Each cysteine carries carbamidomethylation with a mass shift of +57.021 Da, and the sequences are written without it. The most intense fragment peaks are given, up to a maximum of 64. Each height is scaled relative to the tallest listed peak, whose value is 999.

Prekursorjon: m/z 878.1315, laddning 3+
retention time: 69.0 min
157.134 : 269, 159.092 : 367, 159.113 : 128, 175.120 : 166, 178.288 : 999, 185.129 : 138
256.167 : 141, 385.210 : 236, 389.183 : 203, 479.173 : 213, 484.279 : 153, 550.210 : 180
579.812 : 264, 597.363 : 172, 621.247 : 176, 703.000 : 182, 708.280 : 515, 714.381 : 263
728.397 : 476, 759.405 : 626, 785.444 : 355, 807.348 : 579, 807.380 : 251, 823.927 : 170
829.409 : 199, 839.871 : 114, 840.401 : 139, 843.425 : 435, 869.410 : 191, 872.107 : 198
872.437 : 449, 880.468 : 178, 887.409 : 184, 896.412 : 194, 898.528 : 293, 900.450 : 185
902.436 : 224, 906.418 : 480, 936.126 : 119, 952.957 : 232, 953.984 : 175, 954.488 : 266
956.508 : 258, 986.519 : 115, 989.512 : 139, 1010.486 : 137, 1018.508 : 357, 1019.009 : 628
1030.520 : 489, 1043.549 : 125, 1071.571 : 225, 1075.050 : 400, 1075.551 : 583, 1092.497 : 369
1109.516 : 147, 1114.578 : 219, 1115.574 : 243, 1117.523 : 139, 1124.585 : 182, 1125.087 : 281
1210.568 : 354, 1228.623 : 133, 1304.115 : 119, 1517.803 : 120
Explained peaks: {"157.134": "a2", "175.120": "y1", "185.129": "b2", "256.167": "b3", "385.210": "b4", "484.279": "b5", "579.812": "y11++", "597.363": "b6", "759.405": "y14++", "823.927": "y15++", "880.468": "y16++", "953.984": "y17++", "954.488": "y17++ M+1", "986.519": "b9", "1018.508": "y18++", "1019.009": "y18++ M+1", "1030.520": "y10", "1075.050": "y19++", "1075.551": "y19++ M+1", "1115.574": "b10", "1124.585": "y20++", "1125.087": "y20++ M+1", "1517.803": "y14"}
Peptide matches:
1) LAAEVLEM(+15.99)IEPYVKPGVSTGELDR (confidence 90%)
Formula: C116H190N28O39S
Precursor mass error: +9.9 ppm
Explained intensity: 37%
Protein match: Methionine aminopeptidase (map, P0AE20)
Residues: 20-43
Species: Escherichia coli
Neutral mass: 2631.373 Da

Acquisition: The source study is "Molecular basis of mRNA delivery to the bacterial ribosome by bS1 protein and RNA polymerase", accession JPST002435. Source organism: Escherichia coli. Sample conditions: fraction: peptide SEC fraction 7. Protease for the digest: trypsin. Peptides were fragmented with HCD and the spectra were recorded on Orbitrap Fusion Lumos.